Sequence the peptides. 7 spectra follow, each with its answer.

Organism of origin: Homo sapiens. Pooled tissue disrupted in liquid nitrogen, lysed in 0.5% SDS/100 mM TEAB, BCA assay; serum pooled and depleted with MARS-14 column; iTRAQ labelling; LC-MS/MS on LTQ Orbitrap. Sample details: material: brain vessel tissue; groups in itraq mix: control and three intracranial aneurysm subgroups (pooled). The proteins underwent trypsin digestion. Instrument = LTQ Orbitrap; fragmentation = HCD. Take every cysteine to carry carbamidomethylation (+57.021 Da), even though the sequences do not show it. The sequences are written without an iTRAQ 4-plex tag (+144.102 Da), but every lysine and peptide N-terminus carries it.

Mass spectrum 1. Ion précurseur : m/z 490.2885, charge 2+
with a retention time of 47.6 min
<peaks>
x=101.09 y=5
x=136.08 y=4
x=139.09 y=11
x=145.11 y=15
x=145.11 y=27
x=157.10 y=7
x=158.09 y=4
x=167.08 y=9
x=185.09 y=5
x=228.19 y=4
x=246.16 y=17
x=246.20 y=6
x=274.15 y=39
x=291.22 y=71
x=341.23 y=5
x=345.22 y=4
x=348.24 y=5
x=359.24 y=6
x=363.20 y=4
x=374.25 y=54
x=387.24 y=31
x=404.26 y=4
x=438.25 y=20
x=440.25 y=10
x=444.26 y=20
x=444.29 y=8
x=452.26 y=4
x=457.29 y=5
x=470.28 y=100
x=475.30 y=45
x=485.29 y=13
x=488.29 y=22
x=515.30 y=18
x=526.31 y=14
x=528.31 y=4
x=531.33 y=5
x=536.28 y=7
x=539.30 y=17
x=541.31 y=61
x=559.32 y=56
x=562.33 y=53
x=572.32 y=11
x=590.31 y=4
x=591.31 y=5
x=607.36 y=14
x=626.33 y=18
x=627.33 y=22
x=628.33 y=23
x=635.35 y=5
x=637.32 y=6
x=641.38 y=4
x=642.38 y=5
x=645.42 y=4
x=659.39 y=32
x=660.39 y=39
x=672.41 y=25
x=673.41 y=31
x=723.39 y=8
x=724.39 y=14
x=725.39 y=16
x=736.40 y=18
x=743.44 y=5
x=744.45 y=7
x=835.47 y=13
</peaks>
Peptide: VEYVIGR [high]
Backbone bonds with an ion: 4 of 6
From protein: Coagulation factor XIII A chain (F13A1, P00488)
Species: Homo sapiens
Order not shown by the fragments: I5-R7
Matched peaks:
<peaks>
x=101.09 y=5 = ?
x=136.08 y=4 = imm. Y
x=139.09 y=11 = ?
x=145.11 y=15 = ?
x=145.11 y=27 = ?
x=157.10 y=7 = ?
x=158.09 y=4 = y1-NH3
x=167.08 y=9 = ?
x=185.09 y=5 = ?
x=228.19 y=4 = ?
x=246.16 y=17 = ?
x=246.20 y=6 = ?
x=274.15 y=39 = ?
x=291.22 y=71 = ?
x=341.23 y=5 = ?
x=345.22 y=4 = y3
x=348.24 y=5 = ?
x=359.24 y=6 = ?
x=363.20 y=4 = ?
x=374.25 y=54 = ?
x=387.24 y=31 = ?
x=404.26 y=4 = ?
x=438.25 y=20 = ?
x=440.25 y=10 = ?
x=444.26 y=20 = ?
x=444.29 y=8 = y4
x=452.26 y=4 = ?
x=457.29 y=5 = ?
x=470.28 y=100 = ?
x=475.30 y=45 = ?
x=485.29 y=13 = ?
x=488.29 y=22 = ?
x=515.30 y=18 = ?
x=526.31 y=14 = ?
x=528.31 y=4 = ?
x=531.33 y=5 = ?
x=536.28 y=7 = b3
x=539.30 y=17 = ?
x=541.31 y=61 = ?
x=559.32 y=56 = ?
x=562.33 y=53 = ?
x=572.32 y=11 = ?
x=590.31 y=4 = ?
x=591.31 y=5 = ?
x=607.36 y=14 = y5
x=626.33 y=18 = ?
x=627.33 y=22 = ?
x=628.33 y=23 = ?
x=635.35 y=5 = b4
x=637.32 y=6 = ?
x=641.38 y=4 = ?
x=642.38 y=5 = ?
x=645.42 y=4 = ?
x=659.39 y=32 = ?
x=660.39 y=39 = ?
x=672.41 y=25 = ?
x=673.41 y=31 = ?
x=723.39 y=8 = ?
x=724.39 y=14 = ?
x=725.39 y=16 = ?
x=736.40 y=18 = y6
x=743.44 y=5 = ?
x=744.45 y=7 = ?
x=835.47 y=13 = ?
</peaks>

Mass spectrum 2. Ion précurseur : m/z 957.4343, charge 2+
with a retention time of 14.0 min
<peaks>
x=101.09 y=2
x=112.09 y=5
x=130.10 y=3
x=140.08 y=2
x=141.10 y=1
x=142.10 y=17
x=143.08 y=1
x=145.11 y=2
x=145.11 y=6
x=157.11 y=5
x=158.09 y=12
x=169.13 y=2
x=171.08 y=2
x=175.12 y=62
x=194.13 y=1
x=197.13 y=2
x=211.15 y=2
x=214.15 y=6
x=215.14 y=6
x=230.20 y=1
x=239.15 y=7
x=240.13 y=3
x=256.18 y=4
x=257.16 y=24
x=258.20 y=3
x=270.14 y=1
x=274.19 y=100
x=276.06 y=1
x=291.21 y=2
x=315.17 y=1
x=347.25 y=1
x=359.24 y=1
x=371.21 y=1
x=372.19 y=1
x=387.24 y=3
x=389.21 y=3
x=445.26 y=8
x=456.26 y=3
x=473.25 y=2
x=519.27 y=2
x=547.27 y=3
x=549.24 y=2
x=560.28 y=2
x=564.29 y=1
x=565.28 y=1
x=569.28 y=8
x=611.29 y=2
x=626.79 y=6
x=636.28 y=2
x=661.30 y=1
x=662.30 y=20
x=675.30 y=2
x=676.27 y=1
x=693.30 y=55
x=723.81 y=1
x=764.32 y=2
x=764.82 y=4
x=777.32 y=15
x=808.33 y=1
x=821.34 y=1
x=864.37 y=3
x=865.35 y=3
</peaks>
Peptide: IECDDKGDGSCDVR [very high]
Backbone bonds with an ion: 13 of 13
Order not shown by the fragments: none
Matched peaks:
<peaks>
x=101.09 y=2 = ?
x=112.09 y=5 = imm. R-NH3
x=130.10 y=3 = ?
x=140.08 y=2 = ?
x=141.10 y=1 = ?
x=142.10 y=17 = ?
x=143.08 y=1 = ?
x=145.11 y=2 = ?
x=145.11 y=6 = ?
x=157.11 y=5 = y1-H2O
x=158.09 y=12 = y1-NH3
x=169.13 y=2 = ?
x=171.08 y=2 = ?
x=175.12 y=62 = y1
x=194.13 y=1 = ?
x=197.13 y=2 = ?
x=211.15 y=2 = ?
x=214.15 y=6 = ?
x=215.14 y=6 = ?
x=230.20 y=1 = a1
x=239.15 y=7 = ?
x=240.13 y=3 = ?
x=256.18 y=4 = y2-H2O
x=257.16 y=24 = y2-NH3
x=258.20 y=3 = b1
x=270.14 y=1 = ?
x=274.19 y=100 = y2
x=276.06 y=1 = int CD
x=291.21 y=2 = ?
x=315.17 y=1 = ?
x=347.25 y=1 = ?
x=359.24 y=1 = a2
x=371.21 y=1 = y3-H2O
x=372.19 y=1 = y3-NH3
x=387.24 y=3 = b2
x=389.21 y=3 = y3
x=445.26 y=8 = int DKG
x=456.26 y=3 = ?
x=473.25 y=2 = ?
x=519.27 y=2 = a3
x=547.27 y=3 = b3
x=549.24 y=2 = y4
x=560.28 y=2 = int DDKG
x=564.29 y=1 = ?
x=565.28 y=1 = ?
x=569.28 y=8 = y9 2+
x=611.29 y=2 = b8 2+
x=626.79 y=6 = y10 2+
x=636.28 y=2 = y5
x=661.30 y=1 = ?
x=662.30 y=20 = b4
x=675.30 y=2 = y6-H2O
x=676.27 y=1 = y6-NH3
x=693.30 y=55 = y6
x=723.81 y=1 = ?
x=764.32 y=2 = y12 2+
x=764.82 y=4 = y12 2+ M+1
x=777.32 y=15 = b5
x=808.33 y=1 = y7
x=821.34 y=1 = ?
x=864.37 y=3 = ?
x=865.35 y=3 = y8
</peaks>

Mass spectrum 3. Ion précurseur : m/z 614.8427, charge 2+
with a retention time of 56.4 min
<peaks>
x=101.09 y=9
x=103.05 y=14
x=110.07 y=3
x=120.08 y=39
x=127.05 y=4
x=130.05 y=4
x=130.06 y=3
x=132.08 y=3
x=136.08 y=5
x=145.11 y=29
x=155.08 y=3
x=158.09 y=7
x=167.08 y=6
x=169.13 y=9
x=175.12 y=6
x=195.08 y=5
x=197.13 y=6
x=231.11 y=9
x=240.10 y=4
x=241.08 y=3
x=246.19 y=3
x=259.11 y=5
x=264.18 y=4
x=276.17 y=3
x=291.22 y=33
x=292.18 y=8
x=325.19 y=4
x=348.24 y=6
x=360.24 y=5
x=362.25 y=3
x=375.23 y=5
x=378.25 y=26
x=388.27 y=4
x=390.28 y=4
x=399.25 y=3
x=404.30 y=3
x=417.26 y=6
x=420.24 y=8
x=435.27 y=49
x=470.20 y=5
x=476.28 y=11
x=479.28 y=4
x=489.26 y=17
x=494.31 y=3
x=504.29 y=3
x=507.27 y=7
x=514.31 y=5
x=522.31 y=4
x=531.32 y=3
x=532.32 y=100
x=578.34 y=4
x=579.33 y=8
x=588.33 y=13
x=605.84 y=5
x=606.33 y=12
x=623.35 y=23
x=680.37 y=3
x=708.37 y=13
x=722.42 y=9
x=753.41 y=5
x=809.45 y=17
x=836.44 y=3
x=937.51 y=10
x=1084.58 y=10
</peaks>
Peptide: FQSVFTVTR [very high]
Backbone bonds with an ion: 8 of 8
From protein: Complement C1q subcomponent subunit C (C1QC, P02747)
Species: Homo sapiens
Order not shown by the fragments: none
Matched peaks:
<peaks>
x=101.09 y=9 = ?
x=103.05 y=14 = ?
x=110.07 y=3 = ?
x=120.08 y=39 = imm. F
x=127.05 y=4 = ?
x=130.05 y=4 = ?
x=130.06 y=3 = ?
x=132.08 y=3 = ?
x=136.08 y=5 = ?
x=145.11 y=29 = cleaved tag
x=155.08 y=3 = ?
x=158.09 y=7 = y1-NH3
x=167.08 y=6 = ?
x=169.13 y=9 = ?
x=175.12 y=6 = y1
x=195.08 y=5 = ?
x=197.13 y=6 = ?
x=231.11 y=9 = ?
x=240.10 y=4 = ?
x=241.08 y=3 = ?
x=246.19 y=3 = ?
x=259.11 y=5 = ?
x=264.18 y=4 = a1
x=276.17 y=3 = y2
x=291.22 y=33 = ?
x=292.18 y=8 = b1
x=325.19 y=4 = ?
x=348.24 y=6 = ?
x=360.24 y=5 = ?
x=362.25 y=3 = ?
x=375.23 y=5 = y3
x=378.25 y=26 = ?
x=388.27 y=4 = ?
x=390.28 y=4 = ?
x=399.25 y=3 = ?
x=404.30 y=3 = ?
x=417.26 y=6 = ?
x=420.24 y=8 = b2
x=435.27 y=49 = ?
x=470.20 y=5 = ?
x=476.28 y=11 = y4
x=479.28 y=4 = a3
x=489.26 y=17 = b3-H2O
x=494.31 y=3 = ?
x=504.29 y=3 = ?
x=507.27 y=7 = b3
x=514.31 y=5 = ?
x=522.31 y=4 = ?
x=531.32 y=3 = ?
x=532.32 y=100 = ?
x=578.34 y=4 = a4
x=579.33 y=8 = ?
x=588.33 y=13 = b4-H2O
x=605.84 y=5 = prec-H2O 2+
x=606.33 y=12 = b4
x=623.35 y=23 = y5
x=680.37 y=3 = ?
x=708.37 y=13 = ?
x=722.42 y=9 = y6
x=753.41 y=5 = b5
x=809.45 y=17 = y7
x=836.44 y=3 = b6-H2O
x=937.51 y=10 = y8
x=1084.58 y=10 = ?
</peaks>

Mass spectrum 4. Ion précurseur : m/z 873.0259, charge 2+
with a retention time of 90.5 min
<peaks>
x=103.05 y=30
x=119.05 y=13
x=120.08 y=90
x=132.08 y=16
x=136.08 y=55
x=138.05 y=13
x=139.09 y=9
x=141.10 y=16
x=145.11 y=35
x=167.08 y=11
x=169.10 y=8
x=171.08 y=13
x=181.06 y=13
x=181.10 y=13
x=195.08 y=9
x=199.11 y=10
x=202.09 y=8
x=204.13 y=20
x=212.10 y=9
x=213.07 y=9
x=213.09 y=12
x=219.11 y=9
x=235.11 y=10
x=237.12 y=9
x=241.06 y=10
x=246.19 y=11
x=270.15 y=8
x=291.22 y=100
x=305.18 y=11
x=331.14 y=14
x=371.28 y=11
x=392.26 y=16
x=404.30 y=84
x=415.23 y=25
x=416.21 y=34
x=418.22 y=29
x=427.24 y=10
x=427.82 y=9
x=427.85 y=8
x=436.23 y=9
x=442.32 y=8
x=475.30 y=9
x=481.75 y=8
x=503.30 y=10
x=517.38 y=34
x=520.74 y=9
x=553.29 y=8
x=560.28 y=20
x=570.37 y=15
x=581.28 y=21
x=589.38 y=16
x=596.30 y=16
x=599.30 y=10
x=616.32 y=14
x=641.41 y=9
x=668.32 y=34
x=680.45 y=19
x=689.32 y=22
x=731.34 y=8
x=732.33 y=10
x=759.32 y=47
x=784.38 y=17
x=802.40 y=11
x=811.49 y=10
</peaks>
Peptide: ILAQATSDLVNAIK [very high]
Backbone bonds with an ion: 7 of 13
From protein: Talin-1 (TLN1, Q9Y490)
Species: Homo sapiens
Order not shown by the fragments: I1-L2, T6-V10, N11-A12
Matched peaks:
<peaks>
x=103.05 y=30 = ?
x=119.05 y=13 = ?
x=120.08 y=90 = ?
x=132.08 y=16 = ?
x=136.08 y=55 = ?
x=138.05 y=13 = ?
x=139.09 y=9 = ?
x=141.10 y=16 = ?
x=145.11 y=35 = cleaved tag
x=167.08 y=11 = ?
x=169.10 y=8 = ?
x=171.08 y=13 = ?
x=181.06 y=13 = ?
x=181.10 y=13 = ?
x=195.08 y=9 = ?
x=199.11 y=10 = ?
x=202.09 y=8 = ?
x=204.13 y=20 = ?
x=212.10 y=9 = ?
x=213.07 y=9 = ?
x=213.09 y=12 = ?
x=219.11 y=9 = ?
x=235.11 y=10 = ?
x=237.12 y=9 = ?
x=241.06 y=10 = ?
x=246.19 y=11 = ?
x=270.15 y=8 = ?
x=291.22 y=100 = y1
x=305.18 y=11 = ?
x=331.14 y=14 = ?
x=371.28 y=11 = b2
x=392.26 y=16 = ?
x=404.30 y=84 = y2
x=415.23 y=25 = ?
x=416.21 y=34 = ?
x=418.22 y=29 = ?
x=427.24 y=10 = ?
x=427.82 y=9 = ?
x=427.85 y=8 = ?
x=436.23 y=9 = ?
x=442.32 y=8 = b3
x=475.30 y=9 = ?
x=481.75 y=8 = ?
x=503.30 y=10 = ?
x=517.38 y=34 = ?
x=520.74 y=9 = ?
x=553.29 y=8 = ?
x=560.28 y=20 = ?
x=570.37 y=15 = b4
x=581.28 y=21 = ?
x=589.38 y=16 = y4
x=596.30 y=16 = ?
x=599.30 y=10 = ?
x=616.32 y=14 = ?
x=641.41 y=9 = b5
x=668.32 y=34 = ?
x=680.45 y=19 = ?
x=689.32 y=22 = ?
x=731.34 y=8 = ?
x=732.33 y=10 = ?
x=759.32 y=47 = ?
x=784.38 y=17 = ?
x=802.40 y=11 = ?
x=811.49 y=10 = b7-H2O
</peaks>

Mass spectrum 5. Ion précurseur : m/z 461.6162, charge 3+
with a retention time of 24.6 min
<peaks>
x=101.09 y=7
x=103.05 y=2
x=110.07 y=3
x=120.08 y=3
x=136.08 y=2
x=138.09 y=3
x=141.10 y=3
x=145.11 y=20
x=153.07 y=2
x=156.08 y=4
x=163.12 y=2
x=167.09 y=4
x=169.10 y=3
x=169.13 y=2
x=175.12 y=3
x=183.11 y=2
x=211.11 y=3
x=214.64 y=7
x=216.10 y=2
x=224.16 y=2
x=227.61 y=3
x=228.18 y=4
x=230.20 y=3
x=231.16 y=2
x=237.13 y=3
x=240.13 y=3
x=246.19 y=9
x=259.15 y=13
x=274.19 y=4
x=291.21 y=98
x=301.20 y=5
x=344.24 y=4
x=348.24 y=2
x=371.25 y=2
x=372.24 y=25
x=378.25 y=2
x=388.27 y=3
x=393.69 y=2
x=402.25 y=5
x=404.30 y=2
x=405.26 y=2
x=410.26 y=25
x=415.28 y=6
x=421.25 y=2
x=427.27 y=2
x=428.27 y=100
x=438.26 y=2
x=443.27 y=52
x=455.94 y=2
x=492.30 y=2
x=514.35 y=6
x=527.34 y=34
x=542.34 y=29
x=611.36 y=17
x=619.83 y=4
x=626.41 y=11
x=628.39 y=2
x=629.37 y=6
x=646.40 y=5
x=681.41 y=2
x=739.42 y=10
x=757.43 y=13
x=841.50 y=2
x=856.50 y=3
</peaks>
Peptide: NLAVSQVVHK [very high]
Backbone bonds with an ion: 9 of 9
From protein: Alpha-1-antichymotrypsin (SERPINA3, P01011)
Species: Homo sapiens
Order not shown by the fragments: none
Matched peaks:
<peaks>
x=101.09 y=7 = ?
x=103.05 y=2 = ?
x=110.07 y=3 = imm. H
x=120.08 y=3 = ?
x=136.08 y=2 = ?
x=138.09 y=3 = ?
x=141.10 y=3 = ?
x=145.11 y=20 = cleaved tag
x=153.07 y=2 = ?
x=156.08 y=4 = ?
x=163.12 y=2 = ?
x=167.09 y=4 = ?
x=169.10 y=3 = ?
x=169.13 y=2 = ?
x=175.12 y=3 = ?
x=183.11 y=2 = ?
x=211.11 y=3 = ?
x=214.64 y=7 = y2 2+
x=216.10 y=2 = int SQ
x=224.16 y=2 = ?
x=227.61 y=3 = ?
x=228.18 y=4 = ?
x=230.20 y=3 = ?
x=231.16 y=2 = a1
x=237.13 y=3 = int VH
x=240.13 y=3 = ?
x=246.19 y=9 = ?
x=259.15 y=13 = b1
x=274.19 y=4 = y1-NH3
x=291.21 y=98 = y1
x=301.20 y=5 = ?
x=344.24 y=4 = a2
x=348.24 y=2 = ?
x=371.25 y=2 = ?
x=372.24 y=25 = b2
x=378.25 y=2 = ?
x=388.27 y=3 = ?
x=393.69 y=2 = ?
x=402.25 y=5 = ?
x=404.30 y=2 = ?
x=405.26 y=2 = ?
x=410.26 y=25 = y2-H2O
x=415.28 y=6 = a3
x=421.25 y=2 = y6 2+
x=427.27 y=2 = ?
x=428.27 y=100 = y2
x=438.26 y=2 = ?
x=443.27 y=52 = b3
x=455.94 y=2 = prec-NH3 3+
x=492.30 y=2 = ?
x=514.35 y=6 = a4
x=527.34 y=34 = y3
x=542.34 y=29 = b4
x=611.36 y=17 = b5-H2O
x=619.83 y=4 = ?
x=626.41 y=11 = y4
x=628.39 y=2 = ?
x=629.37 y=6 = b5
x=646.40 y=5 = ?
x=681.41 y=2 = ?
x=739.42 y=10 = b6-H2O
x=757.43 y=13 = b6
x=841.50 y=2 = y6
x=856.50 y=3 = b7
</peaks>

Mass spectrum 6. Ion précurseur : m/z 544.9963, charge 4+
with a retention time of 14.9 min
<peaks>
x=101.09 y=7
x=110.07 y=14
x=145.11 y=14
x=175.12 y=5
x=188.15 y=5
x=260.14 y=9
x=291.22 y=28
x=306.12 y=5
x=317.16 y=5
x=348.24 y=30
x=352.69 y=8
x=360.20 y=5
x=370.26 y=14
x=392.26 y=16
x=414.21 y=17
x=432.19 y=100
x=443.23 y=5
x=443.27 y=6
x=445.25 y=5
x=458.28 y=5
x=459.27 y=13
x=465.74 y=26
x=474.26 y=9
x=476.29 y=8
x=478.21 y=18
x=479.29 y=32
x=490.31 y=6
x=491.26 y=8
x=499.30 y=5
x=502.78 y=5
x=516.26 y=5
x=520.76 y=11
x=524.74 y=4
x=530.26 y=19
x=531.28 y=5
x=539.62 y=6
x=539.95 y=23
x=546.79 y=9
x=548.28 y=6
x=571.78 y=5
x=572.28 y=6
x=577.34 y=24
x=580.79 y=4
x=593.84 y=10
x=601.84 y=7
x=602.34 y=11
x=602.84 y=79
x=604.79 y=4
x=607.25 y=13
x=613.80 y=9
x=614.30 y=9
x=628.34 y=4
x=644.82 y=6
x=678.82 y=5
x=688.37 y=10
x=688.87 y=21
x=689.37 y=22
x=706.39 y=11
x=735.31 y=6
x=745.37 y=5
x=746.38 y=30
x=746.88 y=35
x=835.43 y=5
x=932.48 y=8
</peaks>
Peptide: M[Oxidation]ADEAGSEADHEGTHSTK [high]
Backbone bonds with an ion: 8 of 17
From protein: Fibrinogen alpha chain (FGA, P02671)
Species: Homo sapiens
Order not shown by the fragments: M1-D3, A5-G6, S7-E8, A9-D10, H11-H15
Matched peaks:
<peaks>
x=101.09 y=7 = ?
x=110.07 y=14 = imm. H
x=145.11 y=14 = cleaved tag
x=175.12 y=5 = ?
x=188.15 y=5 = ?
x=260.14 y=9 = ?
x=291.22 y=28 = y1
x=306.12 y=5 = ?
x=317.16 y=5 = ?
x=348.24 y=30 = ?
x=352.69 y=8 = ?
x=360.20 y=5 = ?
x=370.26 y=14 = ?
x=392.26 y=16 = y2
x=414.21 y=17 = b3-CH4SO
x=432.19 y=100 = ?
x=443.23 y=5 = y7-H2O 2+
x=443.27 y=6 = ?
x=445.25 y=5 = ?
x=458.28 y=5 = ?
x=459.27 y=13 = ?
x=465.74 y=26 = ?
x=474.26 y=9 = ?
x=476.29 y=8 = ?
x=478.21 y=18 = b3
x=479.29 y=32 = y3
x=490.31 y=6 = ?
x=491.26 y=8 = ?
x=499.30 y=5 = ?
x=502.78 y=5 = ?
x=516.26 y=5 = ?
x=520.76 y=11 = y8 2+
x=524.74 y=4 = ?
x=530.26 y=19 = ?
x=531.28 y=5 = ?
x=539.62 y=6 = ?
x=539.95 y=23 = ?
x=546.79 y=9 = ?
x=548.28 y=6 = ?
x=571.78 y=5 = ?
x=572.28 y=6 = ?
x=577.34 y=24 = ?
x=580.79 y=4 = ?
x=593.84 y=10 = ?
x=601.84 y=7 = ?
x=602.34 y=11 = ?
x=602.84 y=79 = ?
x=604.79 y=4 = y10-H2O 2+
x=607.25 y=13 = b4
x=613.80 y=9 = y10 2+
x=614.30 y=9 = y10 2+ M+1
x=628.34 y=4 = ?
x=644.82 y=6 = ?
x=678.82 y=5 = ?
x=688.37 y=10 = ?
x=688.87 y=21 = ?
x=689.37 y=22 = ?
x=706.39 y=11 = ?
x=735.31 y=6 = b6
x=745.37 y=5 = ?
x=746.38 y=30 = ?
x=746.88 y=35 = ?
x=835.43 y=5 = ?
x=932.48 y=8 = ?
</peaks>

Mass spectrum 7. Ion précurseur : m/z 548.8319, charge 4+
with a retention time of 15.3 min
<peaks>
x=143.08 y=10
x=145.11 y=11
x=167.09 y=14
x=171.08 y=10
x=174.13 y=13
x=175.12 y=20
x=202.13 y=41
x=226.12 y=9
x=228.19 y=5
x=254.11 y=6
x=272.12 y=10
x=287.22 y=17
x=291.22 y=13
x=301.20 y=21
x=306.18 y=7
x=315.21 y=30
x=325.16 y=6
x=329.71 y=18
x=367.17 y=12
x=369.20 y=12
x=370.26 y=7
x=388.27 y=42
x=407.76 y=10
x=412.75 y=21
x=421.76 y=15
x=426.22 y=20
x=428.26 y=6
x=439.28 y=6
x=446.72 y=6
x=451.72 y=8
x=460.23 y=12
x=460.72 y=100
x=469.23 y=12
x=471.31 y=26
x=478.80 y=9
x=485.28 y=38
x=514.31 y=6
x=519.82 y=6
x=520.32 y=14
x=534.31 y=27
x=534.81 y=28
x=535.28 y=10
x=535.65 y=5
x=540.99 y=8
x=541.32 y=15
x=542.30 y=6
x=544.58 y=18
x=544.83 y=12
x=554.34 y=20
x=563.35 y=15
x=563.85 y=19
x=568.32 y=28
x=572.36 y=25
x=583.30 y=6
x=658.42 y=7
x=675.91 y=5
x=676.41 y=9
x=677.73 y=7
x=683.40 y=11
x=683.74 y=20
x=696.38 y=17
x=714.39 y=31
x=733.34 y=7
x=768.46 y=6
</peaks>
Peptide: GSPKPSPQPSPKPSPK [high]
Backbone bonds with an ion: 8 of 15
From protein: Leiomodin-1 (LMOD1, P29536)
Species: Homo sapiens
Order not shown by the fragments: S2-K4, P5-S6, P7-Q8, P9-S10, P11-K12, P13-S14
Matched peaks:
<peaks>
x=143.08 y=10 = ?
x=145.11 y=11 = ?
x=167.09 y=14 = ?
x=171.08 y=10 = ?
x=174.13 y=13 = a1
x=175.12 y=20 = ?
x=202.13 y=41 = b1
x=226.12 y=9 = ?
x=228.19 y=5 = ?
x=254.11 y=6 = ?
x=272.12 y=10 = ?
x=287.22 y=17 = ?
x=291.22 y=13 = y1
x=301.20 y=21 = ?
x=306.18 y=7 = ?
x=315.21 y=30 = ?
x=325.16 y=6 = ?
x=329.71 y=18 = b4 2+
x=367.17 y=12 = ?
x=369.20 y=12 = ?
x=370.26 y=7 = y2-H2O
x=388.27 y=42 = y2
x=407.76 y=10 = ?
x=412.75 y=21 = b6-H2O 2+
x=421.76 y=15 = b6 2+
x=426.22 y=20 = ?
x=428.26 y=6 = ?
x=439.28 y=6 = ?
x=446.72 y=6 = ?
x=451.72 y=8 = ?
x=460.23 y=12 = ?
x=460.72 y=100 = ?
x=469.23 y=12 = ?
x=471.31 y=26 = y6 2+
x=478.80 y=9 = ?
x=485.28 y=38 = ?
x=514.31 y=6 = ?
x=519.82 y=6 = ?
x=520.32 y=14 = ?
x=534.31 y=27 = b8 2+
x=534.81 y=28 = b8 2+ M+1
x=535.28 y=10 = ?
x=535.65 y=5 = ?
x=540.99 y=8 = b12 3+
x=541.32 y=15 = ?
x=542.30 y=6 = ?
x=544.58 y=18 = prec-NH3 4+
x=544.83 y=12 = prec-NH3 4+ M+1
x=554.34 y=20 = y4-H2O
x=563.35 y=15 = y8 2+
x=563.85 y=19 = y8 2+ M+1
x=568.32 y=28 = ?
x=572.36 y=25 = y4
x=583.30 y=6 = ?
x=658.42 y=7 = b4
x=675.91 y=5 = y10 2+
x=676.41 y=9 = ?
x=677.73 y=7 = ?
x=683.40 y=11 = ?
x=683.74 y=20 = ?
x=696.38 y=17 = ?
x=714.39 y=31 = ?
x=733.34 y=7 = ?
x=768.46 y=6 = ?
</peaks>